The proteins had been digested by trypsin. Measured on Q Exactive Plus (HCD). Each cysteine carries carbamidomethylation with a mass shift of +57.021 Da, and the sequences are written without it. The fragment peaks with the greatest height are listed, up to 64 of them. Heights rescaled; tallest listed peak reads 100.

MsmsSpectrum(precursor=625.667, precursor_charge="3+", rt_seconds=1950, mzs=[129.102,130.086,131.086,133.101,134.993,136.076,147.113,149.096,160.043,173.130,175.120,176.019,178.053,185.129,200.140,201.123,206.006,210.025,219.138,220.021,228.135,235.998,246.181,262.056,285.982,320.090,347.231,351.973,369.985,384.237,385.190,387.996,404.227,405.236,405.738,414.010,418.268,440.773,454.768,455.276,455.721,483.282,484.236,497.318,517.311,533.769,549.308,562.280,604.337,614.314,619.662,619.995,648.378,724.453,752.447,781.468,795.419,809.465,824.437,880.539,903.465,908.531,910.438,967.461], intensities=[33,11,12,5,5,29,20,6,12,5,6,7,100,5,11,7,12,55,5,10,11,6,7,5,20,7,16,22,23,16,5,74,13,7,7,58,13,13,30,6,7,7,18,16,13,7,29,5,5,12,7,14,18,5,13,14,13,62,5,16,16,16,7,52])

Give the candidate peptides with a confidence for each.
#1 LNRLPSAGVGDM[Oxidation]VMATVK - 99%

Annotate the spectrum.
809.465 b8
967.461 y9
129.102 y1-H2O
454.768 b9++
549.308 y5
147.113 y1
648.378 y6
484.236 y9++
908.531 b9
903.465 y9-CH4SO
347.231 y3
880.539 a9
384.237 b3
497.318 b4
781.468 a8
619.995 precursor-NH3+++
795.419 y7
752.447 b7
418.268 y4
614.314 b12++
228.135 b2
200.140 a2
130.086 y1-NH3
483.282 b10++
619.662 precursor-H2O+++
201.123 y4-NH3++
455.721 y8++
246.181 y2
910.438 y8
405.738 b8++ M+1
320.090 int GDM[Oxidation]
405.236 b8++
533.769 y10++
604.337 precursor-CH4SO+++
724.453 a7
824.437 y16++
562.280 y11++

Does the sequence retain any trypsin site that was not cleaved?
Total missed: 1 (after R3).

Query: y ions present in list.
y1, y2, y3, y4, y5, y6, y7, y8, y9, y10, y11 and y16.

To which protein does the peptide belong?
Large ribosomal subunit protein uL14 (rpl23, Q54G86), residues 46 to 63.